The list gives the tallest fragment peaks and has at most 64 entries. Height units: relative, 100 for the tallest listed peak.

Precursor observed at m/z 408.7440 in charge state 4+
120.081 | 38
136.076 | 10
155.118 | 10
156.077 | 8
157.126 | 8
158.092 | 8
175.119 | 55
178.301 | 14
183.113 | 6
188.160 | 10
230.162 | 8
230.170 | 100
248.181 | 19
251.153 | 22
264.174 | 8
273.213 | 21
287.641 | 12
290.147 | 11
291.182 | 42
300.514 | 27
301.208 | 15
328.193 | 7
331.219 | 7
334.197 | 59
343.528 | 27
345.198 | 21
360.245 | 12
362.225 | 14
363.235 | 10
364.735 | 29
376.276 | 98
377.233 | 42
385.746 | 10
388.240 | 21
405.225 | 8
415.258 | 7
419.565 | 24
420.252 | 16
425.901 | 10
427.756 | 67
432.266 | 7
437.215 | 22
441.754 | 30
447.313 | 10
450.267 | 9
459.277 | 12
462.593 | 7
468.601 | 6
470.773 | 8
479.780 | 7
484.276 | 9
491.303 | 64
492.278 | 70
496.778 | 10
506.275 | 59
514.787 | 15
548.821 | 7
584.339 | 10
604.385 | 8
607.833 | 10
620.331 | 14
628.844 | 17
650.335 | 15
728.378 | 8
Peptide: (tmt)-DRIREEIDK(tmt) (0.99)
Formula: C64[13C]8H124N18[15N]2O22
Calculated mass: 1630.9408 Da
Matched intensity: 43%
Bonds covered: 7 of 8
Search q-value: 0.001
Annotated peaks: 230.17 cleaved tag, 376.28 y1, 491.30 y2, 506.28 b6-NH3++, 377.23 b4-NH3++, 441.75 b5-NH3++, 343.53 b6+++, 300.51 b5+++, 419.57 b8+++, 251.15 b2++, 345.20 b1, 628.84 b8++, 514.79 b6++, 620.33 b8-NH3++, 385.75 b4++, 450.27 b5++, 484.28 b2-NH3, 604.39 y3

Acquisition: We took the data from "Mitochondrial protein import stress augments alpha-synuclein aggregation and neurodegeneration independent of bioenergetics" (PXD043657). Sample species: Mus musculus. Conditions of this sample: material: spinal cord, Triton X-100 insoluble fraction; extract: 0.5% Triton X-100 insoluble fraction. Cleavage enzyme: trypsin. Data acquired on Orbitrap Fusion Lumos.